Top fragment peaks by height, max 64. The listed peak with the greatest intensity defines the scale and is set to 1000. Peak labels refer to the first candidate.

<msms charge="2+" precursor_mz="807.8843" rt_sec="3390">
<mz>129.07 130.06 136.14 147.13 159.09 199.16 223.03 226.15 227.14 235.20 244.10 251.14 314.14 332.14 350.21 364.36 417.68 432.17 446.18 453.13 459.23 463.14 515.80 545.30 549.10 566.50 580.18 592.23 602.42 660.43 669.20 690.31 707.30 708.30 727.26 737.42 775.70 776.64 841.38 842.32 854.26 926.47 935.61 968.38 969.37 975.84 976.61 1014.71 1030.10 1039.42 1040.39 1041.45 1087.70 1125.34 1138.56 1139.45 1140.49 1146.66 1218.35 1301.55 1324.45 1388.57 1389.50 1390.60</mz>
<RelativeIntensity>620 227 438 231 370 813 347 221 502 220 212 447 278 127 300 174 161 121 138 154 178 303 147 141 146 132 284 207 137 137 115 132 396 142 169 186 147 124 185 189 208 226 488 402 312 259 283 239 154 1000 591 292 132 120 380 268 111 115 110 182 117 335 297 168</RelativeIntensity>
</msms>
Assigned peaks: 147.13 -> y1+; 463.14 -> y4+; 592.23 -> y5+; 707.30 -> y6+; 854.26 -> y7+; 968.38 -> y8+; 1039.42 -> y9+; 1138.56 -> y10+; 1301.55 -> y11+; 1388.57 -> y12+; 227.14 -> b2+; 314.14 -> b3+; 129.07 -> y1-H2O+; 332.14 -> y3-NH3+; 446.18 -> y4-NH3+; 690.31 -> y6-NH3+; 459.23 -> b4-H2O+; 199.16 -> a2+; 136.14 -> imm Y; 708.30 -> y6+ isotope; 969.37 -> y8+ isotope; 1040.39 -> y9+ isotope; 1139.45 -> y10+ isotope; 1389.50 -> y12+ isotope
Peptide: LLSYVANFDENDSK
P(correct): 99%
Elemental formula: C71H107N17O26
Error: -2.0 ppm
Explained intensity: 51%
Bond coverage: 10 of 13
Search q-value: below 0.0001
Taxon: Xenopus laevis
Residues whose order the peaks leave open: N11-S13

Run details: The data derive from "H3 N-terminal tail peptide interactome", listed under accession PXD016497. The sample originates from Xenopus laevis. The study asks why the histone variant H3.3, and in particular its serine 31, is required for Xenopus gastrulation. Biotinylated H3.3 N-terminal tail peptides (wild type, S31A, phospho-mimic S31D) were used as baits in pull-downs from interphase or mitotic Xenopus egg extracts to identify proteins attracted or repelled by the S31 change. Conditions of this sample: material: egg extract; extract: biotinylated H3.3 N-terminal tail peptide pull-down, streptavidin beads. The proteins underwent trypsin digestion. Mass spectrometer Orbitrap Fusion, fragmentation HCD. The fragment scans are low resolution (about ±0.5 m/z).